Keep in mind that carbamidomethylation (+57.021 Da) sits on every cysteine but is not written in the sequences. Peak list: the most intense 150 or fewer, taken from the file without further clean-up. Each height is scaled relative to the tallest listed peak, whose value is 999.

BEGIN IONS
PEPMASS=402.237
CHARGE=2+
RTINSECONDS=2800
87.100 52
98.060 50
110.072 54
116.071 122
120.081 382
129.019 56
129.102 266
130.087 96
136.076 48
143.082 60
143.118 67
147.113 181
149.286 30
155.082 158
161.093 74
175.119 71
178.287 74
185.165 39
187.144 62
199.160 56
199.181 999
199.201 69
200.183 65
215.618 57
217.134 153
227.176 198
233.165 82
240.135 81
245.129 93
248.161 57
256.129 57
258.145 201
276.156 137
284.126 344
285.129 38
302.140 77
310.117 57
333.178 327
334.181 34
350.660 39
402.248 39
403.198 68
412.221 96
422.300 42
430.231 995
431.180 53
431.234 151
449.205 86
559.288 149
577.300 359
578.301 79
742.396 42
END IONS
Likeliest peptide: LIFPGEK, 99%
Modified residues: none; Theoretical neutral mass: 802.4589 Da; Backbone bonds with an ion: 5 of 6; Species: Homo sapiens; Neutral mass: 802.459 Da
Peaks accounted for: imm. F = 120.081, y1-18 = 129.102, y1-17 = 130.087, y1 = 147.113, int. PG = 155.082, a2 = 199.181, a2 M+1 = 200.183, y4(2+) = 215.618, int. FP-28 = 217.134, b2 = 227.176, int. FP = 245.129, y2-18 = 258.145, y2 = 276.156, int. PGE = 284.126, int. PGE M+1 = 285.129, y3 = 333.178, y3 M+1 = 334.181, y4-18 = 412.221, y4 = 430.231, y4 M+1 = 431.234, y5-18 = 559.288, y5 = 577.300, y5 M+1 = 578.301

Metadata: The sample was obtained from Homo sapiens. Experimental condition: strain: OSU-CLL; material: cells; treatment: alkyne-tagged analog 19; time: 2 h; extract: click-chemistry biotin azide streptavidin pull-down, tryptic digest. The digestion used trypsin. Mass spectrometer Orbitrap Fusion Lumos, fragmentation HCD.